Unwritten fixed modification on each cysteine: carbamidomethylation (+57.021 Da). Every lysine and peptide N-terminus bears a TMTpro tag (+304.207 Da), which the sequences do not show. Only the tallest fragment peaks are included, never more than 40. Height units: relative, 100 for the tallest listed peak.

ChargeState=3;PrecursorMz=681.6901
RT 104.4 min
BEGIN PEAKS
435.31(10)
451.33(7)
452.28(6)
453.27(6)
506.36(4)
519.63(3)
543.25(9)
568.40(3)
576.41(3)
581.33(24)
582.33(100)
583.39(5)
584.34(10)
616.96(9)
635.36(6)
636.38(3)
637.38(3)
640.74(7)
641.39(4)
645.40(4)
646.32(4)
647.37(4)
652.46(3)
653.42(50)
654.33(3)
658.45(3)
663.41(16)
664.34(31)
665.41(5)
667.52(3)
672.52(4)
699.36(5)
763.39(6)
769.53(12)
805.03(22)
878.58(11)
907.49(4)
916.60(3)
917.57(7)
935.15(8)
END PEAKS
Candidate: MTQLEMEIQEAFLR
Reliability: 90%
Next best: -
Elemental formula: C83[13C]7H148N20[15N]2O27S2
Monoisotopic mass: 2042.0501 Da
Cleavages seen: 8 of 13
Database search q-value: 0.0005
From protein: DENN domain-containing protein 4C (DENND4C, Q5VZ89)
Precursor neutral mass: 2042.048 Da
Assignments: 769.53 b10++, 878.58 b12++, 435.31 y3, 584.34 b7++, 935.15 b13++, 763.39 y6, 635.36 y5, 506.36 y4, 647.37 b3-H2O, 907.49 b5, 636.38 y5 isotope

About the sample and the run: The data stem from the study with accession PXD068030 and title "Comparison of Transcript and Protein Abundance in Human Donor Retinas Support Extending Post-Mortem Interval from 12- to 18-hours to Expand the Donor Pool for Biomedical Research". Species of origin: Homo sapiens. Conditions of this sample: material: retina (macular punch inferior to fovea); mixed in multiplex: post-mortem interval 12 h and 18 h, 7 donors; fraction: high pH fraction 25% acetonitrile. Proteolytic enzyme: trypsin. Tandem mass spectra were obtained on Orbitrap Eclipse by means of CID fragmentation. Fragment m/z values are accurate only to about 0.5.